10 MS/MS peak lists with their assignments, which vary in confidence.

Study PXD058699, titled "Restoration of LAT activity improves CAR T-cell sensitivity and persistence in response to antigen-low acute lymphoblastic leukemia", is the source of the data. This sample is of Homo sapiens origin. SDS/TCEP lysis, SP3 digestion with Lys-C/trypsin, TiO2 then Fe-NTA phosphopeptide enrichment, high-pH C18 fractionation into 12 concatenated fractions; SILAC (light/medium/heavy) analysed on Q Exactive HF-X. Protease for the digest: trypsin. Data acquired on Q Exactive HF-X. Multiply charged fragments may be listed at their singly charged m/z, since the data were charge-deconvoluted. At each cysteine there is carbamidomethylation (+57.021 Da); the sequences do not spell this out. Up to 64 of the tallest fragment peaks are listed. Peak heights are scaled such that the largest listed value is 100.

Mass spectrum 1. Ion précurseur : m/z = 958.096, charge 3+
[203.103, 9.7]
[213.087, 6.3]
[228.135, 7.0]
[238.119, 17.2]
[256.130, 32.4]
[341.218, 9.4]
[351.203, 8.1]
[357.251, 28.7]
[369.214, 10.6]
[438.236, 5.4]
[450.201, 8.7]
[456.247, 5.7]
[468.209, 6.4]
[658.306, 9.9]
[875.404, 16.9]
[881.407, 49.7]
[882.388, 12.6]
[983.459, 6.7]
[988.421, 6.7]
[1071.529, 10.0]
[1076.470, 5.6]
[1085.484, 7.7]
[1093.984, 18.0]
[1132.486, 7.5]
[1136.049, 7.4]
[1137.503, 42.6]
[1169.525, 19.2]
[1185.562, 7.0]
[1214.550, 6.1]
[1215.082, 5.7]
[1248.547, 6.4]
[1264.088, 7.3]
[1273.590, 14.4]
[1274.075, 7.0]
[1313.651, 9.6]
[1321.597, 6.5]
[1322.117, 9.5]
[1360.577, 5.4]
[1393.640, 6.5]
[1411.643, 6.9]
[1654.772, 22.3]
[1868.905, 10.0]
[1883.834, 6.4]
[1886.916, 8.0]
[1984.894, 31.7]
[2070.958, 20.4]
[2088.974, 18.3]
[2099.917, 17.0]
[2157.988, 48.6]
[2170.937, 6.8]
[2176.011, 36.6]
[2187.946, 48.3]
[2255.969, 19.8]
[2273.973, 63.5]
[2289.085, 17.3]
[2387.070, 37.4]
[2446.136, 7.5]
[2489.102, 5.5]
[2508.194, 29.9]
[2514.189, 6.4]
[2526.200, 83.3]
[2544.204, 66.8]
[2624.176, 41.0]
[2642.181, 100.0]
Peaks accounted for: 203.103 (a(2)), 213.087 (b(2)-H2O), 238.119 (int TPG-H2O), 256.130 (int TPG), 357.251 (y(3)), 369.214 (int PGTL), 456.247 (int PGTLS), 468.209 (b(5)-H2O), 881.407 (y(25)³⁺), 983.459 (y(8)), 1085.484 (b(11)-H2O), 1093.984 (y(20)²⁺), 1137.503 (y(21)²⁺), 1169.525 (y(10)), 1321.597 (y(25)²⁺), 1393.640 (y(12)-H2O), 1411.643 (y(12)), 1654.772 (y(15)), 1883.834 (y(17)), 1886.916 (y(18)-H3PO4), 1984.894 (y(18)), 2088.974 (y(20)-H3PO4), 2099.917 (y(19)), 2176.011 (y(21)-H3PO4), 2255.969 (y(21)-H2O), 2273.973 (y(21)), 2289.085 (y(22)-H3PO4), 2387.070 (y(22)), 2544.204 (y(25)-H3PO4), 2624.176 (y(25)-H2O), 2642.181 (y(25))
Sequences that fit:
* ETPGTLSSDTNDSGVELGEESRSS[Phospho]PLK, probability 0.60
* ETPGTLSSDTNDSGVELGEES[Phospho]RSSPLK, probability 0.15
* ETPGTLSSDTNDSGVELGEESRS[Phospho]SPLK, probability 0.15
Same sequence; the site is what is uncertain.
Protein match: Transforming acidic coiled-coil-containing protein 1 (TACC1, O75410)
Protein's organism: Homo sapiens

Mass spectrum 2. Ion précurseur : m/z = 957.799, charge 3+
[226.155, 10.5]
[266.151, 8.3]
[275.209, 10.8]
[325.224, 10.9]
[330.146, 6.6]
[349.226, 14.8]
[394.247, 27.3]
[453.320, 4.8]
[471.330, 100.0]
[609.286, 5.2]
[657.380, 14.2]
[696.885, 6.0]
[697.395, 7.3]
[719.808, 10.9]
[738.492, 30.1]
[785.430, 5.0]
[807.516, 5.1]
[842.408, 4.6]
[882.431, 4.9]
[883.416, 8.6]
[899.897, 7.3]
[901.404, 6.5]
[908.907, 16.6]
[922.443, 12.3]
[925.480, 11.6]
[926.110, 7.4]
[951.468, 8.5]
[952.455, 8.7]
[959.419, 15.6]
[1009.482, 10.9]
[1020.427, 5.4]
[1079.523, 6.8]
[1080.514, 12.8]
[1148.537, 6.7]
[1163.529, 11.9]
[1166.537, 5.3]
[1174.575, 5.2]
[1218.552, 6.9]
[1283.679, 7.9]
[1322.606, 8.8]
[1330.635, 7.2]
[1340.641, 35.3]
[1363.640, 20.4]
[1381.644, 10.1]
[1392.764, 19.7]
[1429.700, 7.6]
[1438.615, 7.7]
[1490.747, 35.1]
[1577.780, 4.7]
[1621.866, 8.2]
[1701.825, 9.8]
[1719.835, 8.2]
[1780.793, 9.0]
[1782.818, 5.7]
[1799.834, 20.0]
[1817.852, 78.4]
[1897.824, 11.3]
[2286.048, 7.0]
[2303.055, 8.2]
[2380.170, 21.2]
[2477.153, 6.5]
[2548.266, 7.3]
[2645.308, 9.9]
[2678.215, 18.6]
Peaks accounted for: 226.155 (b(2)), 266.151 (int PPA), 275.209 (y(2)), 325.224 (int PVK), 394.247 (b(4)), 453.320 (y(4)-H2O), 471.330 (y(4)), 657.380 (b(7)-H3PO4), 696.885 (y(13)-H3PO4²⁺), 738.492 (y(7)), 807.516 (y(8)-H3PO4), 951.468 (b(9)), 952.455 (y(17)-NH3²⁺), 1079.523 (b(10)), 1148.537 (b(11)-H2O), 1283.679 (b(13)-H3PO4), 1363.640 (b(13)-H2O), 1381.644 (b(13)), 1392.764 (y(13)-H3PO4), 1490.747 (y(13)), 1577.780 (y(14)), 2303.055 (b(22)-H3PO4), 2380.170 (y(22)-H3PO4), 2548.266 (y(24)-H3PO4), 2645.308 (y(25)-H3PO4)
Sequences that fit:
* KPPAPPS[Phospho]PVQSQSPSTNWS[Phospho]PAVPVKK, probability 0.90
Cleavages seen: 9 of 25
Protein match: Serine/arginine repetitive matrix protein 1 (SRRM1, Q8IYB3)
Protein's organism: Homo sapiens

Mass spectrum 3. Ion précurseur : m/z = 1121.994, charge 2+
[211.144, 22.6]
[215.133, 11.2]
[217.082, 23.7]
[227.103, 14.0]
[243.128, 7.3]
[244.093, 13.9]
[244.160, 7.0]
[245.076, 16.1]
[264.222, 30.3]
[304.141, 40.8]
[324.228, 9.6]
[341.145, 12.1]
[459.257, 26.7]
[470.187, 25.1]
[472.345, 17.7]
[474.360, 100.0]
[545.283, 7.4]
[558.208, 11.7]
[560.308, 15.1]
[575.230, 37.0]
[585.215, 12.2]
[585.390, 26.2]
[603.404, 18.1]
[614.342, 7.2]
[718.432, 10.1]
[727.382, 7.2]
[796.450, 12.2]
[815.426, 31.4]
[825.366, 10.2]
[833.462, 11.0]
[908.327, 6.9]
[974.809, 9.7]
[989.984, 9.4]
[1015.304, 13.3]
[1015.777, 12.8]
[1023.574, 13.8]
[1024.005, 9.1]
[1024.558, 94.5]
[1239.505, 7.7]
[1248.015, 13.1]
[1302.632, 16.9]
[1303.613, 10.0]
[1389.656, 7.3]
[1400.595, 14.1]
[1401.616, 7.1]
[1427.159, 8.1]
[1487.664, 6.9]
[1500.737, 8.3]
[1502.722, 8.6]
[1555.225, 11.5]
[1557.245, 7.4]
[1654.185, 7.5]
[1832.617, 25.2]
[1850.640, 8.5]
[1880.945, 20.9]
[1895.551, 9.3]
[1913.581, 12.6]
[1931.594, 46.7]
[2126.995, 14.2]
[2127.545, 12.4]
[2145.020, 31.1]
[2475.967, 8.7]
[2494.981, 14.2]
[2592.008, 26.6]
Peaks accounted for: 304.141 (b(3)-H3PO4), 459.257 (y(4)), 545.283 (b(5)-H3PO4), 560.308 (y(5)), 815.426 (y(8)), 825.366 (b(7)-H2O), 989.984 (y(18)²⁺), 1302.632 (y(13)-H3PO4), 1389.656 (y(14)-H3PO4), 1400.595 (y(13)), 1487.664 (y(14)), 1502.722 (y(15)-H3PO4), 1880.945 (y(18)-H3PO4)
Sequences that fit:
* S[Phospho]PHQLLSPSSFS[Phospho]PSATPSQK, probability 0.55
* S[Phospho]PHQLLSPSS[Phospho]FSPSATPSQK, probability 0.15
* S[Phospho]PHQLLS[Phospho]PSSFSPSATPSQK, probability 0.10
* S[Phospho]PHQLLSPS[Phospho]SFSPSATPSQK, probability 0.05
Same sequence; the site is what is uncertain.
Protein match: DNA polymerase alpha subunit B (POLA2, Q14181)
Protein's organism: Homo sapiens

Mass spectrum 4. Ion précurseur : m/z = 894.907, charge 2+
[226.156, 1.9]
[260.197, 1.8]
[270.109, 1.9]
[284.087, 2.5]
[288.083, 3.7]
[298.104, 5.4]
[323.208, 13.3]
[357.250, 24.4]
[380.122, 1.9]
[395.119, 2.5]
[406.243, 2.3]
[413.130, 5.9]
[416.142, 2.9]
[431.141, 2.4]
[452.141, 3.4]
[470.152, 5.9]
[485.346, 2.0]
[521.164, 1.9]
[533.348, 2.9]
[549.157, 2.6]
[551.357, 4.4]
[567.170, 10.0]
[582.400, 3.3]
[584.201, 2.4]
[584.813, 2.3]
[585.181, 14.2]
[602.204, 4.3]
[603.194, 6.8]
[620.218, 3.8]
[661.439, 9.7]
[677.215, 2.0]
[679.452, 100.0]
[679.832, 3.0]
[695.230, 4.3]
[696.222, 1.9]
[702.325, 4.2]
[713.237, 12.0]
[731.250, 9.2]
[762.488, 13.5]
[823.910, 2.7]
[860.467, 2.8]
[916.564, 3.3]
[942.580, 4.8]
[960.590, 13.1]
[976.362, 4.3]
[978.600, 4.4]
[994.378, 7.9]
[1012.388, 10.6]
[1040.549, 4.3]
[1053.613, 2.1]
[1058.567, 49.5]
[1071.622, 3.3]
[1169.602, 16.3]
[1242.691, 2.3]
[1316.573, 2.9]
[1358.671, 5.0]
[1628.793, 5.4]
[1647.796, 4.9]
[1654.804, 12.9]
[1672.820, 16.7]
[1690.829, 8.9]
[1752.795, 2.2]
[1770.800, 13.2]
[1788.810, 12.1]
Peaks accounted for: 226.156 (int PK), 260.197 (y(2)), 288.083 (int DGD), 298.104 (b(3)-H2O), 323.208 (int PPK), 357.250 (y(3)), 380.122 (int PTT[Phospho]), 413.130 (b(4)-H2O), 416.142 (int DGDQ), 431.141 (b(4)), 470.152 (b(5)-H2O), 485.346 (y(4)), 533.348 (int PPKPL), 582.400 (y(5)), 584.813 (y(10)-H2O²⁺), 585.181 (b(6)-H2O), 603.194 (b(6)), 679.452 (y(6)), 702.325 (int PTT[Phospho]PPK), 713.237 (b(7)-H2O), 731.250 (b(7)), 762.488 (y(7)-H3PO4), 860.467 (y(7)), 960.590 (y(9)-H3PO4), 1012.388 (b(10)-H3PO4), 1040.549 (y(9)-H2O), 1058.567 (y(9)), 1169.602 (y(10)-NH3), 1358.671 (y(12)), 1788.810 (parent)
Sequences that fit:
* EGEDGDQPTT[Phospho]PPKPLK, probability 0.99
Cleavages seen: 9 of 15
Protein match: DNA ligase 1 (LIG1, P18858)
Protein's organism: Homo sapiens

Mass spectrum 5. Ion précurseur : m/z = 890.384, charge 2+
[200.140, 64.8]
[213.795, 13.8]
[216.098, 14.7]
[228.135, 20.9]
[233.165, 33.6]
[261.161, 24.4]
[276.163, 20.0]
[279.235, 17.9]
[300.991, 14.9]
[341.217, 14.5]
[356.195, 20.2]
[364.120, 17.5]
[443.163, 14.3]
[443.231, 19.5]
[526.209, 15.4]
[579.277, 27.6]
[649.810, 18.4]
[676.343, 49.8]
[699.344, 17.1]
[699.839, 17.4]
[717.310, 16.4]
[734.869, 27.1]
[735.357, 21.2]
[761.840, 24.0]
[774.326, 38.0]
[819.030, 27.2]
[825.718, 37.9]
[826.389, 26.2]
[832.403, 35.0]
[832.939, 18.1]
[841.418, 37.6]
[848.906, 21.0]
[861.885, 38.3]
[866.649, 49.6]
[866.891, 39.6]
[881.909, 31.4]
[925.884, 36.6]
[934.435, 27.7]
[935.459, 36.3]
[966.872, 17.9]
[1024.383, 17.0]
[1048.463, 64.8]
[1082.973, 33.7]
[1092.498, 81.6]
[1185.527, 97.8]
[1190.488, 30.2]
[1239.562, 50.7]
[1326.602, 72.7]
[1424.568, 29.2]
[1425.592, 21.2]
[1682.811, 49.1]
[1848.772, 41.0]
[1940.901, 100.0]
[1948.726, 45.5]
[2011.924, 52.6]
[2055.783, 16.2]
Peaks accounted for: 200.140 (a(2)), 228.135 (b(2)), 276.163 (y(2)), 356.195 (b(3)), 443.163 (y(3)), 443.231 (b(4)), 676.343 (y(6)-H3PO4), 774.326 (y(6)), 934.435 (y(8)-H3PO4), 1092.498 (y(10)-H3PO4), 1190.488 (y(10)), 1239.562 (y(11)-H3PO4), 1326.602 (y(12)-H3PO4), 1424.568 (y(12))
Sequences that fit:
* NLQSFGTEEPAYS[Phospho]TR, probability 0.80
* NLQSFGTEEPAYST[Phospho]R, probability 0.15
Same sequence; the site is what is uncertain.
Protein match: Histone acetyltransferase KAT7 (KAT7, O95251)
Protein's organism: Homo sapiens

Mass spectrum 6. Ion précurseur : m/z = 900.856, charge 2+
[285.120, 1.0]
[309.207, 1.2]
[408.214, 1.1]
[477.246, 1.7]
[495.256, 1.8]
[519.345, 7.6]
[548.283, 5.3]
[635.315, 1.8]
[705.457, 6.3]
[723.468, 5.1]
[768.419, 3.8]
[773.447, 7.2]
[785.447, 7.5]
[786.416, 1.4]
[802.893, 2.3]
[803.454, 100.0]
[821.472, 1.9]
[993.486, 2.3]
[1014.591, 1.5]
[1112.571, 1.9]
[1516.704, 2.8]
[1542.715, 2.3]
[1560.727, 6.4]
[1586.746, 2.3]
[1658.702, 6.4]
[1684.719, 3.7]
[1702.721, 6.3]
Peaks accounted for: 408.214 (y(4)), 993.486 (y(11))
Sequences that fit:
* TS[Phospho]RDTS[Phospho]PSSGSAVSSSK, probability 0.15
* T[Phospho]SRDTS[Phospho]PSSGSAVSSSK, probability 0.15
* TSRDT[Phospho]S[Phospho]PSSGSAVSSSK, probability 0.15
* another sequence or form, probability 0.55
Same sequence; the site is what is uncertain.

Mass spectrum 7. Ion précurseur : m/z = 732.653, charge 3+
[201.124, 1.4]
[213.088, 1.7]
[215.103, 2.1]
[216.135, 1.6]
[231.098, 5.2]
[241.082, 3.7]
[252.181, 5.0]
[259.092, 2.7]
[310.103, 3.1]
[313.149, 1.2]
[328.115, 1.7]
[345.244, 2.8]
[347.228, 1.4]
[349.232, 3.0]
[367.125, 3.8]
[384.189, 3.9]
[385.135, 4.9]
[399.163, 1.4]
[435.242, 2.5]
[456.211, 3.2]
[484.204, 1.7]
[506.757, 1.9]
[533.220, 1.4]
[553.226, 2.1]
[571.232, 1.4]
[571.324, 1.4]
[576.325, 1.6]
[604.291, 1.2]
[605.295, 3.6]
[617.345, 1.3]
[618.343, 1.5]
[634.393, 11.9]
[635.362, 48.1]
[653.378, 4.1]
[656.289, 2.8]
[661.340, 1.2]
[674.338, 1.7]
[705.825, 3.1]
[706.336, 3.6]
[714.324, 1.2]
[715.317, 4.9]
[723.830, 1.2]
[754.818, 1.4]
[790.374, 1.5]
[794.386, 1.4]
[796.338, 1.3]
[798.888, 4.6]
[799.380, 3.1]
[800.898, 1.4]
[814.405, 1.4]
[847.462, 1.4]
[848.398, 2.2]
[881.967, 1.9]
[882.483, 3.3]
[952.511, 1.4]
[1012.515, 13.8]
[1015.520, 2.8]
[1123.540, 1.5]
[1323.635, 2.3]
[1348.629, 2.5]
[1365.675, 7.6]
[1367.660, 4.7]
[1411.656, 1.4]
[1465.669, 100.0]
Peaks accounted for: 231.098 (a(2)), 241.082 (b(2)-H2O), 259.092 (b(2)), 328.115 (b(3)-H2O), 347.228 (y(3)), 385.135 (b(4)-H2O), 484.204 (b(5)-H2O), 506.757 (y(9)²⁺), 571.232 (b(6)-H2O), 571.324 (y(5)), 605.295 (y(11)-H3PO4²⁺), 705.825 (y(13)-H3PO4²⁺), 754.818 (y(13)²⁺), 798.888 (y(15)-H3PO4²⁺), 814.405 (y(7)), 1012.515 (y(9)), 1123.540 (y(10)-NH3), 1323.635 (y(12)-H3PO4)
Sequences that fit:
* EESGVSVSNS[Phospho]QPTNESHSIK, probability 0.80
* EESGVSVS[Phospho]NSQPTNESHSIK, probability 0.05
Same sequence; the site is what is uncertain.
Protein match: Equilibrative nucleoside transporter 1 (SLC29A1, Q99808)
Protein's organism: Homo sapiens

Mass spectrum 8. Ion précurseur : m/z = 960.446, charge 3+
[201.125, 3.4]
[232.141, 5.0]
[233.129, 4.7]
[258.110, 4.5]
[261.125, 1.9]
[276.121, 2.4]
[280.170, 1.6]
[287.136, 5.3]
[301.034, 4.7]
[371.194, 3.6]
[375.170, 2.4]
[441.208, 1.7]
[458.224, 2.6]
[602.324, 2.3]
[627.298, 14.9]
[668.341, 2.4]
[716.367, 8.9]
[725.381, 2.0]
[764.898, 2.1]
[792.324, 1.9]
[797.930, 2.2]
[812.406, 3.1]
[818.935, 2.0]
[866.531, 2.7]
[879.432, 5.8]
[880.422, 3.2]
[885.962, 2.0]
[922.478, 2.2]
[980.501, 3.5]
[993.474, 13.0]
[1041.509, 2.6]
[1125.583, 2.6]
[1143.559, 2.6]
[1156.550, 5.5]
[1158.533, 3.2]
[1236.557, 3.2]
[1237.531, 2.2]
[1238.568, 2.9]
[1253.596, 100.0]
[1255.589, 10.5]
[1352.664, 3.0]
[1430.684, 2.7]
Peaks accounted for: 201.125 (int SI), 232.141 (y(2)), 233.129 (int PY-CO), 258.110 (b(3)-H2O), 261.125 (int PY), 276.121 (b(3)), 287.136 (int TGQ), 371.194 (b(4)-H2O), 458.224 (b(5)-H2O), 602.324 (y(5)), 627.298 (y(10)²⁺), 716.367 (y(6)), 725.381 (b(8)-H2O), 812.406 (b(9)-H3PO4), 879.432 (y(7)), 980.501 (b(11)-H3PO4), 993.474 (y(8)), 1143.559 (b(12)-H3PO4), 1156.550 (y(9)), 1236.557 (y(10)-NH3), 1253.596 (y(10)), 1352.664 (y(11))
Sequences that fit:
* TSSISGPLS[Phospho]PAYTGQVPYNYNQLEGR, probability 0.60
* TSSIS[Phospho]GPLSPAYTGQVPYNYNQLEGR, probability 0.20
* another sequence or form, probability 0.20
Same sequence; the site is what is uncertain.

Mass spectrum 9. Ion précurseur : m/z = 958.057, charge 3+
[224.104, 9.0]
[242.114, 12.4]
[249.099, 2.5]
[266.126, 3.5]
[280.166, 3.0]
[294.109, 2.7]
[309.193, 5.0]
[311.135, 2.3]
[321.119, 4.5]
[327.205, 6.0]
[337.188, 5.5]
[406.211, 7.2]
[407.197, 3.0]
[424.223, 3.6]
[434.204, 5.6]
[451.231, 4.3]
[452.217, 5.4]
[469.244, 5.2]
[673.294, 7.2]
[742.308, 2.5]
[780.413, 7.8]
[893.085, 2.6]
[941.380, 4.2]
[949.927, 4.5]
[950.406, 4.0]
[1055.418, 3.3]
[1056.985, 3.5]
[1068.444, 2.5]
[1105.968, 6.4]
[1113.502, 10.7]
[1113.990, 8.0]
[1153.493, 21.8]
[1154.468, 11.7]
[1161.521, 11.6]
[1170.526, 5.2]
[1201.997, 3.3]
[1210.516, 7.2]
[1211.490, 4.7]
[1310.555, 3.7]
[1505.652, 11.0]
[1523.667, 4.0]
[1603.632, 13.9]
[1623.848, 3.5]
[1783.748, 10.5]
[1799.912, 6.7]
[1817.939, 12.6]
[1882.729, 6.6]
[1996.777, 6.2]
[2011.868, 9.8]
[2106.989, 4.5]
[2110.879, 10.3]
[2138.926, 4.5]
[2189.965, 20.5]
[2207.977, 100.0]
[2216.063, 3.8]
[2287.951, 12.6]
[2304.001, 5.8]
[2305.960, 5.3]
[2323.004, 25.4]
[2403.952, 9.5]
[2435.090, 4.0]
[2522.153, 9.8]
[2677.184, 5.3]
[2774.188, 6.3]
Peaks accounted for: 224.104 (b(3)-H2O), 242.114 (b(3)), 337.188 (b(4)-H2O), 451.231 (b(5)-H2O), 452.217 (b(5)-NH3), 469.244 (b(5)), 673.294 (y(5)), 742.308 (y(6)-H3PO4), 941.380 (y(15)-H3PO4²⁺), 1055.418 (y(17)-H3PO4²⁺), 1153.493 (y(19)-H3PO4²⁺), 1210.516 (y(20)-H3PO4²⁺), 1310.555 (y(22)-H3PO4²⁺), 1603.632 (y(13)-H3PO4), 1996.777 (y(16)-H3PO4), 2305.960 (y(19)-H3PO4), 2403.952 (y(19))
Sequences that fit:
* GPSLNPVLDYDHGSRS[Phospho]QES[Phospho]GYYDR, probability 0.35
* GPSLNPVLDYDHGS[Phospho]RSQES[Phospho]GYYDR, probability 0.25
* GPSLNPVLDY[Phospho]DHGSRSQES[Phospho]GYYDR, probability 0.20
* another sequence or form, probability 0.20
Same sequence; the site is what is uncertain.

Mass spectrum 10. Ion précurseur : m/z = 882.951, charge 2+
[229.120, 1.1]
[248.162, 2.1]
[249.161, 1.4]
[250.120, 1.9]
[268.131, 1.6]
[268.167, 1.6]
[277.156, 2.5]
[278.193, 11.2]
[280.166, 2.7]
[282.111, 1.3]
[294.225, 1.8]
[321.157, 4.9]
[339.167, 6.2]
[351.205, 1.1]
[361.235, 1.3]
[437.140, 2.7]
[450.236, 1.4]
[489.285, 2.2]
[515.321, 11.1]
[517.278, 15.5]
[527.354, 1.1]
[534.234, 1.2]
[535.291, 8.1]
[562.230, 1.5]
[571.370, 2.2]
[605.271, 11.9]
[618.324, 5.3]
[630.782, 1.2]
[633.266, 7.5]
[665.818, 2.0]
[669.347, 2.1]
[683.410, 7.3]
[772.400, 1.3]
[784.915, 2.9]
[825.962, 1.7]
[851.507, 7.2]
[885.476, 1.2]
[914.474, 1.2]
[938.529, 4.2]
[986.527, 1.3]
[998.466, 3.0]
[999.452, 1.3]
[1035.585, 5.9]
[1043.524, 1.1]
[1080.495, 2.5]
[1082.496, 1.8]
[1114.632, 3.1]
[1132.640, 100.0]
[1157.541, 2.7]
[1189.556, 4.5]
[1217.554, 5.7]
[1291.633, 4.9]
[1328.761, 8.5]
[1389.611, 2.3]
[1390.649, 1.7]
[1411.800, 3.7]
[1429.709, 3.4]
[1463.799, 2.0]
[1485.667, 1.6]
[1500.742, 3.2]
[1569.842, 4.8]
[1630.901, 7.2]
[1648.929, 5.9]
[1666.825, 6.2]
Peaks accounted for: 248.162 (y(2)), 268.167 (int PGL), 339.167 (b(4)-H3PO4), 437.140 (b(4)), 450.236 (int PPSPA), 515.321 (y(5)), 535.291 (b(6)-H3PO4), 562.230 (int PST[Phospho]PV), 605.271 (a(6)), 633.266 (b(6)), 683.410 (y(7)), 851.507 (y(9)), 938.529 (y(10)), 1035.585 (y(11)), 1082.496 (b(11)), 1114.632 (y(12)-H2O), 1132.640 (y(12)), 1328.761 (y(14)), 1411.800 (y(15)-H3PO4)
Sequences that fit:
* APST[Phospho]PVPPSPAPAPGLTK, probability 0.80
* APS[Phospho]TPVPPSPAPAPGLTK, probability 0.15
Same sequence; the site is what is uncertain.
Protein match: Microspherule protein 1 (MCRS1, Q96EZ8)
Protein's organism: Homo sapiens